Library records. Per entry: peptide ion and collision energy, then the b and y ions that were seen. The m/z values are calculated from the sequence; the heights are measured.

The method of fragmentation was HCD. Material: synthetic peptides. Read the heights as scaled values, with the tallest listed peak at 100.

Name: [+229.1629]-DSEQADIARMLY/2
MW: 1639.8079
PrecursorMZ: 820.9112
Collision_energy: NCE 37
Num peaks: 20
182.081 4 y1
295.165 4 y2
345.197 20 b1
432.229 8 b2
561.272 22 b3
582.307 6 y4
608.312 33 b9++
653.344 8 y5
689.330 22 b4
730.374 10 b11++
760.367 14 b5
766.428 69 y6
875.394 100 b6
881.455 6 y7
952.492 8 y8
988.478 16 b7
1059.516 10 b8
1080.551 12 y9
1209.593 4 y10
1296.625 29 y11

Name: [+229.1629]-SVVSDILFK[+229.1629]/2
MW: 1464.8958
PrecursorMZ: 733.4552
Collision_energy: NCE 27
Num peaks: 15
317.202 26 b1
376.276 42 y1
416.271 37 b2
515.339 38 b3
523.344 36 y2
602.371 15 b4
636.428 30 y3
717.398 100 b5
749.512 78 y4
830.482 27 b6
943.566 30 b7
951.571 38 y6
1050.640 30 y7
1090.635 17 b8
1149.708 11 y8

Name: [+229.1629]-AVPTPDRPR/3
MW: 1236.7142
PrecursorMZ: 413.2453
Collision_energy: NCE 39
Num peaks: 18
175.119 14 y1
214.640 20 y3++
272.172 15 y2
301.207 32 b1
320.680 12 y5++
371.204 2 y6++
400.276 100 b2
419.730 15 y7++
428.273 9 y3
469.264 4 y8++
483.782 1 b7++
532.309 1 b8++
543.300 1 y4
598.376 4 b4
640.353 8 y5
741.400 1 y6
810.456 1 b6
838.453 4 y7

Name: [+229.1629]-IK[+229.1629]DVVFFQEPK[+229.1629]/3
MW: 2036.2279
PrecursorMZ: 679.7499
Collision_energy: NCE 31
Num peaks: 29
237.168 9 y2++
343.254 3 b1
350.760 2 b2++
365.718 2 y4++
376.276 12 y1
408.273 61 b3++
439.253 2 y5++
457.807 30 b4++
473.328 100 y2
507.342 62 b5++
512.787 1 y6++
580.876 63 b6++
602.371 27 y3
654.410 42 b7++
718.439 49 b8++
730.430 24 y4
782.961 75 b9++
815.539 4 b3
847.998 5 y10++
877.498 23 y5
914.608 4 b4
1013.676 13 b5
1024.567 21 y6
1123.635 8 y7
1160.744 11 b6
1222.703 12 y8
1307.813 5 b7
1435.871 2 b8
1564.914 4 b9

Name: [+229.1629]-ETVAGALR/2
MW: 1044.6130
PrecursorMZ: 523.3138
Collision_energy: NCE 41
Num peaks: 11
175.119 95 y1
288.203 6 y2
359.213 26 b1
416.262 6 y4
460.260 30 b2
487.299 13 y5
559.329 33 b3
586.367 11 y6
630.366 24 b4
687.387 100 b5
758.425 50 b6

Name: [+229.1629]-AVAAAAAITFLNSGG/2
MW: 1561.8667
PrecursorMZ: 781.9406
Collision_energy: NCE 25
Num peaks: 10
334.136 34 y4
447.220 12 y5
613.387 24 b5
684.424 39 b6
695.336 12 y7
755.461 80 b7
868.545 100 b8
969.593 71 b9
1116.661 15 b10
1229.745 37 b11

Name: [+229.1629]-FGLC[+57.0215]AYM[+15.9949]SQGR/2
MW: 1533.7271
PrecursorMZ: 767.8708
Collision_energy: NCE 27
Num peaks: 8
175.119 67 y1
377.239 100 b1
434.260 33 b2
547.344 67 b3
707.375 67 b4
778.412 67 b5
941.475 33 b6
1158.503 33 y10

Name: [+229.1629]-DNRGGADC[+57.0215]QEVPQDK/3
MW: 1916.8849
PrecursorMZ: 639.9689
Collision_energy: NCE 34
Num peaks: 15
147.113 11 y1
262.140 23 y2
345.197 12 b1
390.198 3 y3
458.228 38 b7++
487.251 48 y4
538.243 4 b8++
586.320 4 y5
602.272 14 b9++
666.794 100 b10++
716.328 90 b11++
787.355 4 y14++
828.883 9 b13++
886.397 16 b14++
1003.451 4 y8

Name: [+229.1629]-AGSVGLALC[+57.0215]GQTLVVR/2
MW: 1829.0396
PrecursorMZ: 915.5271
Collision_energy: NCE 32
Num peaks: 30
175.119 83 y1
274.187 15 y2
301.207 61 b1
358.229 27 b2
373.256 12 y3
445.261 75 b3
486.340 11 y4
544.329 75 b4
587.388 11 y5
601.351 53 b5
714.435 77 b6
715.446 25 y6
772.468 28 y7
785.472 77 b7
898.556 67 b8
932.498 47 y8
1045.582 47 y9
1058.587 30 b9
1115.608 15 b10
1116.619 67 y10
1229.703 20 y11
1243.667 16 b11
1286.725 100 y12
1344.714 13 b12
1385.793 25 y13
1457.798 14 b13
1472.825 18 y14
1529.847 57 y15
1556.867 16 b14
1655.935 22 b15

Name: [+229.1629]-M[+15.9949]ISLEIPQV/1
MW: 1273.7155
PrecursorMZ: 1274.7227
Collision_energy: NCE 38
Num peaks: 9
246.145 7 y2
343.198 34 y3
377.206 59 b1
456.282 4 y4
490.290 22 b2
577.322 43 b3
690.406 35 b4
819.448 100 b5
932.532 10 b6

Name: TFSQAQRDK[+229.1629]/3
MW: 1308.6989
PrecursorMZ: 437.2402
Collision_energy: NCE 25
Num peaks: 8
249.123 7 b2
324.206 1 y3++
376.276 3 y1
388.235 2 y4++
423.753 7 y5++
487.783 8 y6++
531.299 100 y7++
604.833 11 y8++

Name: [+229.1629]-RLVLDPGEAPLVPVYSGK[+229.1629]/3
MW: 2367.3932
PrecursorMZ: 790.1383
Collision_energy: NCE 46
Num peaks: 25
193.639 3 b1++
250.181 2 b2++
299.716 3 b3++
356.258 3 b4++
376.276 12 y1
386.271 10 b1
413.771 100 b5++
433.297 22 y2
462.297 4 b6++
490.808 8 b7++
499.355 2 b2
520.329 32 y3
546.337 1 y8++
555.329 28 b8++
590.848 12 b9++
598.424 5 b3
639.374 3 b10++
683.393 29 y4
711.508 7 b4
782.461 7 y5
826.535 70 b5
879.514 19 y6
980.609 2 b7
1109.652 7 b8
1180.689 4 b9

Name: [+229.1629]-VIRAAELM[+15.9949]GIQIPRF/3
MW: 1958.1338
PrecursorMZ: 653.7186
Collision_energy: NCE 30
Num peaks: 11
299.716 25 b3++
419.240 50 y3
435.274 100 b6++
491.816 25 b7++
565.334 25 b8++
593.844 25 b9++
650.386 50 b10++
660.383 50 y5
714.416 75 b11++
770.958 50 b12++
830.488 50 y7